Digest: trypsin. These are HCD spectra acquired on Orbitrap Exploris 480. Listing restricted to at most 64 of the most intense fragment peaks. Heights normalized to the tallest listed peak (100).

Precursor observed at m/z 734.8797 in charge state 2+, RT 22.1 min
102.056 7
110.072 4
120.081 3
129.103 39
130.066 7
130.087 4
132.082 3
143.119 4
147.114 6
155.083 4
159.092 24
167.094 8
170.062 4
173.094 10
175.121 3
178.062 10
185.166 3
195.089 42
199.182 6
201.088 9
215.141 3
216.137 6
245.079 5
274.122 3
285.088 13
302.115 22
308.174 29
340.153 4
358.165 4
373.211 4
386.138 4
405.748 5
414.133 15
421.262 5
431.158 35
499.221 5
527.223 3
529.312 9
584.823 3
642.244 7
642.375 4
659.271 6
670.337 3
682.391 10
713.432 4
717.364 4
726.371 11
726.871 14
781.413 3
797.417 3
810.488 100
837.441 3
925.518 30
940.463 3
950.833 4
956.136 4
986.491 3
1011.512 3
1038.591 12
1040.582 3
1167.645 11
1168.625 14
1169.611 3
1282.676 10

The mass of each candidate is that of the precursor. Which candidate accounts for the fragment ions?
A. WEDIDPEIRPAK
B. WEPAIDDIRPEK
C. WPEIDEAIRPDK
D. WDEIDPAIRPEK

(D)

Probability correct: 99%
Ions assigned: Imm-E = 102.056; y1-18 = 129.103; y1-17 = 130.087; y1 = 147.114; Imm-W = 159.092; internal-DE = 245.079; a2 = 274.122; b2 = 302.115; internal-DEI-18 = 340.153; internal-DEI = 358.165; y3 = 373.211; y7^2+ = 405.748; b3 = 431.158; y4 = 529.312; b5 = 659.271; y6 = 713.432; precursor-17^2+ = 726.371; precursor-17^2+ 13C = 726.871; y7 = 810.488; y8 = 925.518; y9 = 1038.591; y10 = 1167.645; y11 = 1282.676